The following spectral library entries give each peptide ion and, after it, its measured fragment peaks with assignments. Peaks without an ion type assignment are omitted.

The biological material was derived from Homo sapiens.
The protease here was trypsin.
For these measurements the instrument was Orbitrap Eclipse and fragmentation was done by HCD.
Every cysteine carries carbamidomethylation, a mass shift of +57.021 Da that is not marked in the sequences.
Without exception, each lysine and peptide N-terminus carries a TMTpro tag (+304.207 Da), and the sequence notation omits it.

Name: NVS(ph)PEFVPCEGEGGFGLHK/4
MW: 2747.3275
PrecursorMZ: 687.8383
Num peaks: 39
110.071 78 Imm-H
120.080 587 Imm-F
227.102 136 int. PE
230.095 198 int. PC-CO
258.090 306 int. PC
290.079 72 int. CE
294.692 286 y2(2+)
305.214 106 intact tag
347.101 69 int. CEG
379.745 65 y4(2+)
387.132 153 int. PCE
419.256 305 b1
444.154 78 int. PCEG
451.319 589 y1
481.790 64 y6(2+)
510.301 157 y7(2+)
518.325 163 b2
531.266 275 y12(3+)
573.196 66 int. PCEGE
587.346 624 b3-H3PO4
588.378 498 y2
603.333 307 y9(2+)
658.848 121 y10-H2O(2+)
667.854 236 y10(2+)
701.462 72 y3
739.357 63 y11-NH3(2+)
747.869 343 y11(2+)
758.483 203 y4
787.389 87 y12-H2O(2+)
796.395 999 y12(2+)
813.441 636 b5-H3PO4
905.550 83 y5
911.417 380 b5
960.508 329 b6-H3PO4
962.572 74 y6
1019.593 168 y7
1058.484 104 b6
1059.576 136 b7-H3PO4
1205.654 89 y9
Probability correct: 99%